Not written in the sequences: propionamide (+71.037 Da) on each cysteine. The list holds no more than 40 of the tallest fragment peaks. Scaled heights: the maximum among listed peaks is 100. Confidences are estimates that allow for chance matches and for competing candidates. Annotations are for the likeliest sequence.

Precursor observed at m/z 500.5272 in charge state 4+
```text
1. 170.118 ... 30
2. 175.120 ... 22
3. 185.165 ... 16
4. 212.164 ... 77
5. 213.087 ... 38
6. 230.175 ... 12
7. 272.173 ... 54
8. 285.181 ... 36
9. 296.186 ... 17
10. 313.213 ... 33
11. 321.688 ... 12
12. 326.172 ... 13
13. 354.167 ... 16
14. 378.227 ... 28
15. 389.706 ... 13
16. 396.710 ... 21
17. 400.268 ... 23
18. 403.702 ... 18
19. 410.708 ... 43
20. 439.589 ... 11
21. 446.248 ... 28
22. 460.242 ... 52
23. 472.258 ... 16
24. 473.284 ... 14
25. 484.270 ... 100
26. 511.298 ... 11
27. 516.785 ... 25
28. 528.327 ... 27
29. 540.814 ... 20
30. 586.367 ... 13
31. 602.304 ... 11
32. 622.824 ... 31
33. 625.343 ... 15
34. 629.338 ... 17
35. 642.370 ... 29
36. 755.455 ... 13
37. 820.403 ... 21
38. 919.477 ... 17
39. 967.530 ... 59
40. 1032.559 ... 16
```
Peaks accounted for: 175.120 y1+; 272.173 y2+; 400.268 y3+; 528.327 y4+; 642.370 y5+; 321.688 y5++; 755.455 y6+; 378.227 y6++; 967.530 y8+; 484.270 y8++; 540.814 y9++; 439.589 y11+++; 629.338 y16+++; 472.258 y16++++; 820.403 b7+; 410.708 b7++; 919.477 b8+; 460.242 b8++; 1032.559 b9+; 516.785 b9++; 622.824 b11++; 511.298 y4-NH3+; 625.343 y5-NH3+; 213.087 internal PD; 326.172 internal LPD
Interpretation: LGFHEVHVLPDINQKPR 99%
Formula: C91H143N27O24; Calculated monoisotopic mass: 1998.0799 Da; Mass error: -0.1 ppm; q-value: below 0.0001; Neutral mass: 1998.080 Da

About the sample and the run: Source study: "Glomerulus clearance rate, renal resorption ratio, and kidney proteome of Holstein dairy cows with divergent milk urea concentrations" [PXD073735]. Sample source (organism): Bos taurus. Conditions of this sample: strain: German Holstein; material: kidney cortex and medulla; medium: total mixed ration, 15% crude protein. For digestion, trypsin was used. Instrument of acquisition: Q Exactive HF.